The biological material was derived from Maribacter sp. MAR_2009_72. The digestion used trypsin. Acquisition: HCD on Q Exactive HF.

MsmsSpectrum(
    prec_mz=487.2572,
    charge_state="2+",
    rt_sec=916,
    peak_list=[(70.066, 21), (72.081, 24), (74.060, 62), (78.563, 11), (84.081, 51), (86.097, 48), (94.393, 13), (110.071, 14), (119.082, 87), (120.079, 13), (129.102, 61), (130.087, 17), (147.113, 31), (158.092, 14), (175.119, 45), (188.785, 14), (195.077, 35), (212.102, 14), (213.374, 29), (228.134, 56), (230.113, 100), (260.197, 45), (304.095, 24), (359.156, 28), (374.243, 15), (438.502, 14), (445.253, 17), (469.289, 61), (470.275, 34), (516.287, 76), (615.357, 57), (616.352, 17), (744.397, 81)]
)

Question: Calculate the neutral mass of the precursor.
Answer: 972.500 Da [(m/z − 1.00728) × 2].

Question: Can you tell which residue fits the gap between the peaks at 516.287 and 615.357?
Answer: The gap equals 99.070 and corresponds to valine (V), which has a residue mass of 99.068.

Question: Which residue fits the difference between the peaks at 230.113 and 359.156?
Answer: Here the gap is 129.043, a match for glutamate (E) with its residue mass of 129.043.

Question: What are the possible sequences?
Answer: TQEVAVNGR
ID confidence: 99%
Close rivals: none

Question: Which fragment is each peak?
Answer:
72.08 → imm(V)
74.06 → a1
158.09 → y1-NH3
175.12 → y1
212.10 → b2-H2O
230.11 → b2
359.16 → b3
445.25 → y4
516.29 → y5
615.36 → y6
744.40 → y7

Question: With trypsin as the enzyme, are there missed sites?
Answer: No.

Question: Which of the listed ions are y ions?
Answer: y1, y4, y5, y6 and y7.

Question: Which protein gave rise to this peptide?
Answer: Iron complex outermembrane recepter protein (SAMN05192540_0721, A0A1H4K2I2, Maribacter dokdonensis), residues 78 to 86 (not unique: other genes encoding it, 1).